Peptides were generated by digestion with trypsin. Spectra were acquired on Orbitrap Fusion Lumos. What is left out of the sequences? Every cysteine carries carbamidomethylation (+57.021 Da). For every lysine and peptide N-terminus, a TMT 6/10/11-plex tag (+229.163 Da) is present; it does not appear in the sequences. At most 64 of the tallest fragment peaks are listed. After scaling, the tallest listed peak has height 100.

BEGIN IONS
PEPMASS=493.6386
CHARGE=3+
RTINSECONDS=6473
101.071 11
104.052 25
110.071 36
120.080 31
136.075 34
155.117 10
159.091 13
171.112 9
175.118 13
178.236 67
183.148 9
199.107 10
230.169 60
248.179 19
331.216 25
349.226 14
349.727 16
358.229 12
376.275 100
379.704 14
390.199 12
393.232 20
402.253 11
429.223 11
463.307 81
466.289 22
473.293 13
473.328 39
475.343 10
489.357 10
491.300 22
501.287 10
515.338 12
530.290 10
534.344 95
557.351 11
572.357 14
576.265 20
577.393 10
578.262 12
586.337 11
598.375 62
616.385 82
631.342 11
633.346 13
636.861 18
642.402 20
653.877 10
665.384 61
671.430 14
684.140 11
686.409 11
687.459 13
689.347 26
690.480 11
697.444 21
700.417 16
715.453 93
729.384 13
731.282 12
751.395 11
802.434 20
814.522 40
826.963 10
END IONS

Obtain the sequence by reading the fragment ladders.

The precursor at m/z 493.6386 with charge 3+ has a neutral mass of 1477.894 Da.

We read the y series from the C-terminus, starting from water plus a proton (19.018):
y1 376.275: +357.257 = K(+229.16)
y2 463.307: +87.032 = S
y3 534.344: +71.037 = A
y4 665.384: +131.040 = M
From the last y ion up to MH+: 813.52 = a stretch that the mass alone does not identify

Take a proton (1.007) as the start and read the b series from the N-terminus:
b1 331.216: +330.209 = T with the terminal +229.16
b2 402.253: +71.037 = A
b3 515.338: +113.085 = L/I
b4 616.385: +101.047 = T
b5 715.453: +99.068 = V
b6 814.522: +99.069 = V

So the match is TALTVVMASK, and its mass works out to 1477.894 Da. The ladders do not distinguish L from I.

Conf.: 0.99
Peak assignments:
  104.052 immonium M
  230.169 whole tag
  331.216 b1
  376.275 y1
  402.253 b2
  463.307 y2
  515.338 b3
  534.344 y3
  598.375 b4-18
  616.385 b4
  665.384 y4
  687.459 a5
  697.444 b5-18
  715.453 b5
  814.522 b6